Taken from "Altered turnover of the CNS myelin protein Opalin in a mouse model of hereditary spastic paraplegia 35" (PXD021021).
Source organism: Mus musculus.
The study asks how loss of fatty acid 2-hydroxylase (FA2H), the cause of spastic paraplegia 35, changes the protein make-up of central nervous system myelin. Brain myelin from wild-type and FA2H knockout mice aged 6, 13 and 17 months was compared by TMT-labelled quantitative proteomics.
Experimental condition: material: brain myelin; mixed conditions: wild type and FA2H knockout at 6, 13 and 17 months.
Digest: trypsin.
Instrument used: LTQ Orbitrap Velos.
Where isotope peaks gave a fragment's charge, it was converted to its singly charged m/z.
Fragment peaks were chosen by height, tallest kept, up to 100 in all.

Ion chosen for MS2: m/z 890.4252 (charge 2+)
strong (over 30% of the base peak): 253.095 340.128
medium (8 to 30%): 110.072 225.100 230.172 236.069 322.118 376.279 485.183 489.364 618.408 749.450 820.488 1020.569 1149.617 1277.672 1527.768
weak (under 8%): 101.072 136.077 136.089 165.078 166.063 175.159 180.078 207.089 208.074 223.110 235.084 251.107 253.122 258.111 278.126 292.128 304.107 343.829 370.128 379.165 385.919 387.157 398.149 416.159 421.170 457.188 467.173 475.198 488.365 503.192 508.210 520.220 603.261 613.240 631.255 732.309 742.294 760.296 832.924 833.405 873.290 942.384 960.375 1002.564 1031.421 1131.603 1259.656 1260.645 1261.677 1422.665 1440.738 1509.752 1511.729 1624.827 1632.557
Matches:
- DHSYQEEAAMELK(+229.16) [99%]
Monoisotopic mass: 1778.8348 Da; Precursor error: +0.6 ppm; Matched intensity: 88%; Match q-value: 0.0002; Protein match: Myelin-oligodendrocyte glycoprotein (Mog, Q61885); Protein's organism: Mus musculus; Observed mass: 1778.836 Da
What each peak is:
- y1+, 376.279
- y2+, 489.364
- y3+, 618.408
- y4+, 749.450
- y5+, 820.488
- y7+, 1020.569
- y8+, 1149.617
- y9+, 1277.672
- y10+, 1440.738
- y11+, 1527.768
- y12++, 832.924
- b2+, 253.095
- b3+, 340.128
- b4+, 503.192
- b5+, 631.255
- b6+, 760.296
- b8+, 960.375
- b9+, 1031.421
- y7-H2O+, 1002.564
- y8-H2O+, 1131.603
- y9-H2O+, 1259.656
- y9-NH3+, 1260.645
- y11-H2O+, 1509.752
- b2-H2O+, 235.084
- b3-H2O+, 322.118
- b4-H2O+, 485.183
- b5-H2O+, 613.240
- a2+, 225.100
- a4+, 475.198
- a5+, 603.261
- internal-SY-CO, 223.110
- internal-SY, 251.107
- internal-QE, 258.111
- internal-SYQ, 379.165
- internal-QEE, 387.157
- internal-SYQE, 508.210
- immonium Q, 101.072
- immonium H, 110.072
- immonium Y, 136.077
- cleaved tag, 230.172